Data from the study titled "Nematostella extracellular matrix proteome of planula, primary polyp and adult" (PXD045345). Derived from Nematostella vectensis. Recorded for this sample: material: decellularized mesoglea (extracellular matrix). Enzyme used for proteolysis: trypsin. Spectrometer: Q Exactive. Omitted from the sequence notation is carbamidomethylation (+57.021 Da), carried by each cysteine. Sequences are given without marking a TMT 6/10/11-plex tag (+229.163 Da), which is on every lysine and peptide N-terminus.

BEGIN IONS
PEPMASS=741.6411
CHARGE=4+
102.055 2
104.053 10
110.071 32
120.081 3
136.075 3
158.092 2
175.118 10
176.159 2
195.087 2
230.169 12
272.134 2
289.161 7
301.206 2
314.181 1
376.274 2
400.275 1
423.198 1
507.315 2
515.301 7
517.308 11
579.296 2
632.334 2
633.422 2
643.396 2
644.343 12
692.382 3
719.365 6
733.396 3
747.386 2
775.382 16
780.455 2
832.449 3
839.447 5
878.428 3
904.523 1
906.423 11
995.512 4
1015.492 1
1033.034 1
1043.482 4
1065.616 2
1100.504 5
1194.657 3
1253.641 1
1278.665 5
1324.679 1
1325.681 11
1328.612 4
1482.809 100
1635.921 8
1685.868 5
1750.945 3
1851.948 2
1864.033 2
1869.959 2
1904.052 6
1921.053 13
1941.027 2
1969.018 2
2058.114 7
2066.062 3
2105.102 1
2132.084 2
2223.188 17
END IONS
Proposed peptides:
1. AVDEMMHGLDKPSVYISDSVGVR | 0.99
Elemental formula: C123[13C]8H213N31[15N]2O40S2 | Calculated monoisotopic mass: 2962.5298 Da | Precursor error: +1.8 ppm | Intensity explained: 55% | Cleavages seen: 18 of 22 | From protein: 5'-nucleotidase (NEMVEDRAFT_v1g243427, A7S7S9) | Taxon: Nematostella vectensis | Order taken from the database: P12-S13, S19-V22
Fragment matches: E immonium at 102.055 | M immonium at 104.053 | H immonium at 110.071 | Y immonium at 136.075 | y1-NH3 at 158.092 | y1 at 175.118 | int(HG) at 195.087 | cleaved tag at 230.169 | b1 at 301.206 | y3-NH3 at 314.181 | b2 at 400.275 | int(HGLD) at 423.198 | b3 at 515.301 | y5 at 517.308 | y6 at 632.334 | int(GLDK) at 643.396 | b4 at 644.343 | y7 at 719.365 | a5 at 747.386 | b5 at 775.382 | y8 at 832.449 | a6 at 878.428 | b6 at 906.423 | y9 at 995.512 | a7 at 1015.492 | b7 at 1043.482 | b8 at 1100.504 | y12 at 1278.665 | b10 at 1328.612 | y13 at 1635.921 | b11 at 1685.868 | y14 at 1750.945 | b13-H2O at 1851.948 | y15 at 1864.033 | b13 at 1869.959 | y16 at 1921.053 | a14 at 1941.027 | b14 at 1969.018 | y17 at 2058.114 | b15 at 2132.084